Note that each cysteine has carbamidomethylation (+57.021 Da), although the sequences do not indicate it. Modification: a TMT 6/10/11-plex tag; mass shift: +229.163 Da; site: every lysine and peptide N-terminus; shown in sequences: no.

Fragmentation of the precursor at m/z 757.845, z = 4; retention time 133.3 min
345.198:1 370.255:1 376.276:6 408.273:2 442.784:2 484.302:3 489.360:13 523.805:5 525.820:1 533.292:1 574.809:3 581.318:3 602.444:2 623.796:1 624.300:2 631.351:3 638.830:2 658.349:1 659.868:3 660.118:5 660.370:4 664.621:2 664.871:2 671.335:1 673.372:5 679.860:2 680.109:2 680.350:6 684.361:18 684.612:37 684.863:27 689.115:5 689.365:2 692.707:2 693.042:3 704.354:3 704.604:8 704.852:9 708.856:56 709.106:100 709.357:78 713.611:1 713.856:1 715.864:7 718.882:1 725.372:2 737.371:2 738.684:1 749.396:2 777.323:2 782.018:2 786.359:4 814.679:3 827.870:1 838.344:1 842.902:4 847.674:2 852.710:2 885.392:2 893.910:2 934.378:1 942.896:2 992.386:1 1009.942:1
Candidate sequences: {"DLKS(ph)T(ph)T(ph)LNT(ph)DDFCHIIK": "90%"}
PTMs: phosphorylation on S4, phosphorylation on T5, phosphorylation on T6 and phosphorylation on T9; Cleavages seen: 10 of 16; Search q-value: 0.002; Protein match: Clathrin adaptor domain-containing protein, putative (PF3D7_1246300, Q8I4W9); Protein positions: 562-578; Precursor neutral mass: 3027.351 Da; Order not shown by the fragments: L2-K3, S4-T6, L7-T9, F12-C13
Fragment ions: 376.276: y1, 489.360: y2, 602.444: y3, 370.255: y4^2+, 523.805: y6^2+, 581.318: y7^2+, 638.830: y8^2+, 842.902: y11^2+, 345.198: b1, 408.273: b3^2+, 934.378: b10^2+, 442.784: b4-H3PO4^2+, 533.292: b5-H3PO4^2+, 623.796: b6-H3PO4^2+, 827.870: b9-H3PO4^2+, 942.896: b11-H3PO4^2+, 624.300: b6-H3PO4^2+ isotope

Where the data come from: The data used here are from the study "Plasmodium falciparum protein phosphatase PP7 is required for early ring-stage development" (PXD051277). Species: Plasmodium falciparum 3D7. Sample details: strain: 3D7 DiCre PP7-HA:loxP; material: schizonts (saponin-lysed parasite pellet); medium: RPMI 1640 with Albumax II in human erythrocytes; extract: SMOAC phosphopeptide enrichment, basic reversed-phase fractionation; tmt channels: vehicle (DMSO) vs rapamycin-induced PP7 disruption, 5 each; fraction: fraction 4. Peptides were generated by digestion with trypsin. The mass spectrometer used was Orbitrap Eclipse, with CID as the fragmentation method.